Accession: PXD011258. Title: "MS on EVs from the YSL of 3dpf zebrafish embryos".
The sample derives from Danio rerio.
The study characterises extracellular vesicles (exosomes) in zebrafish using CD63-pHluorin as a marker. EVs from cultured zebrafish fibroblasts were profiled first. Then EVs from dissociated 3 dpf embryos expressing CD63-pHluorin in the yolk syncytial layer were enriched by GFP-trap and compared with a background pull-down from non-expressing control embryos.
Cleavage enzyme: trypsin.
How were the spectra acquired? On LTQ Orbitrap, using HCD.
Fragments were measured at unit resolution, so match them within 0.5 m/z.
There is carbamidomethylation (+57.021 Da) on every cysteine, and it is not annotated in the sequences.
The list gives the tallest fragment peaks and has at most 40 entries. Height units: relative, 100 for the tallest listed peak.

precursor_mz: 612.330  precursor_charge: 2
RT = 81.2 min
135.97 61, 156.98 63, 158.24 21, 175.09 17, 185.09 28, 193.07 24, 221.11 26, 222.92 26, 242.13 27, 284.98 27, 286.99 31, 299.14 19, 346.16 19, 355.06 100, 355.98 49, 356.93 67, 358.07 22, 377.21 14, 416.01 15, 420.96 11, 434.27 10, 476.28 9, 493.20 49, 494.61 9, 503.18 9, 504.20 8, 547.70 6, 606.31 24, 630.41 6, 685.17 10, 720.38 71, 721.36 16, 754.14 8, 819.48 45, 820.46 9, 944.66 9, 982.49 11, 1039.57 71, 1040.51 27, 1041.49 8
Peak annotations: imm(Y) (135.97), a(2) or y(1)-H2O (156.98), y(1) (175.09), b(2) (185.09), b(3) (242.13), y(3) (346.16), a(4) (377.21), a(5) or y(4)-NH3 (476.28), y(4) (493.20), y(5) (606.31), y(6) (720.38), y(6) 13C (721.36), y(7) (819.48), y(7) 13C (820.46), y(8) (982.49), y(9) (1039.57), y(9) 13C (1040.51)
Match: ALGYVNIFNGR - almost certain
Elemental formula: C56H86N16O15 | Calculated mass: 1222.6459 Da | Bond coverage: 8 of 10 | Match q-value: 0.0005 | From protein: Integrin alpha V (itgav, Q3LTM3) | Residues: 274-284 | Protein's organism: Danio rerio | Observed mass: 1222.645 Da | Order not shown by the fragments: A1-L2, N9-G10